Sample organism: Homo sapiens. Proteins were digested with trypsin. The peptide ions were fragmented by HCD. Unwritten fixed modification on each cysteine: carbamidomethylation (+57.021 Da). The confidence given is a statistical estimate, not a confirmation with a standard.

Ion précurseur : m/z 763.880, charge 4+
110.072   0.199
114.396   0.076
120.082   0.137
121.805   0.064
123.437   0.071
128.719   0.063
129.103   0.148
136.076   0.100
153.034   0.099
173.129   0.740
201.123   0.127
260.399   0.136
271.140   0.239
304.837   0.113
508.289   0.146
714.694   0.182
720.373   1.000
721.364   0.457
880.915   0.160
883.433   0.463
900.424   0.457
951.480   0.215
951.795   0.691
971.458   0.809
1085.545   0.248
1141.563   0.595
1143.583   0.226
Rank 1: TVFTAHQLEELEKAFSEAHYPDVYAR as its M+1 isotope (confidence 60%)
Observed mass: 3051.491 Da (M+1 peak)
Ions assigned: 508.289: y4 | 720.373: y6 | 883.433: y7 | 201.123: b2 | 173.129: a2 | 110.072: Imm-H | 120.082: Imm-F | 136.076: Imm-Y